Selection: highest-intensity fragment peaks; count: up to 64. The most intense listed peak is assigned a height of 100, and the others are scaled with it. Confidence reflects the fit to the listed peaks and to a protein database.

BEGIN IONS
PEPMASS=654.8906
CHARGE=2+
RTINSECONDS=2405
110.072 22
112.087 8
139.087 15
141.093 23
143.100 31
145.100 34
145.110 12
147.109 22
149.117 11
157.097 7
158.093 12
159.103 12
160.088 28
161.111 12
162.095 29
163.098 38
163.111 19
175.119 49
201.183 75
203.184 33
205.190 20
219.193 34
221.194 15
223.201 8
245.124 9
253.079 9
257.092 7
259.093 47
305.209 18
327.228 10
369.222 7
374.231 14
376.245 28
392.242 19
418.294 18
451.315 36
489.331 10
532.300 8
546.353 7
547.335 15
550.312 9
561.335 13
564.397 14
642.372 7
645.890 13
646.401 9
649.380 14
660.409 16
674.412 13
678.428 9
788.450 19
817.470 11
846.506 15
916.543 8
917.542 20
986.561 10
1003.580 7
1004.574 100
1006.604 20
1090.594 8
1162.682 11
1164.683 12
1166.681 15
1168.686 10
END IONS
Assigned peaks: 175.119 (y(1) +R), 561.335 (y(5)), 660.409 (y(6) +V), 846.506 (y(8) +SV), 917.542 (y(9) +A), 392.242 (b(1) +(itraq8)-S), 550.312 (b(3) +AS), 649.380 (b(4) +V), 158.093 (y(1)-17), 245.124 (y(2)-17), 532.300 (b(3)-18), 817.470 (b(6)-18), 916.543 (b(7)-18), 645.890 (p-18^2+), 112.087 (R-17 immonium)
First choice: (itraq8)-SASVVSVISR (0.99)
Modifications: an iTRAQ 8-plex tag on the N-terminus
Molecular formula: C49[13C]7H101N16[15N]O18
Calculated monoisotopic mass: 1307.7716 Da
Error: -3.8 ppm
Share of listed intensity explained: 18%
Cleavages seen: 6 of 9
From protein: Dolichyl-diphosphooligosaccharide--protein glycosyltransferase subunit DAD1 (DAD1, P61803)
Protein positions: 2-11
Organism: Homo sapiens

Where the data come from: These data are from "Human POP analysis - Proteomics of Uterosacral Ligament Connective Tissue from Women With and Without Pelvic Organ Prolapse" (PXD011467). Sample organism: Homo sapiens. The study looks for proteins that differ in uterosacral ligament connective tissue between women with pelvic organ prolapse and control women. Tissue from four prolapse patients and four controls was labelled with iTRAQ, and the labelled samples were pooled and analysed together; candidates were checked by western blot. Sample conditions: material: uterosacral ligament connective tissue. Proteins were digested with trypsin. Acquisition was done on Q Exactive.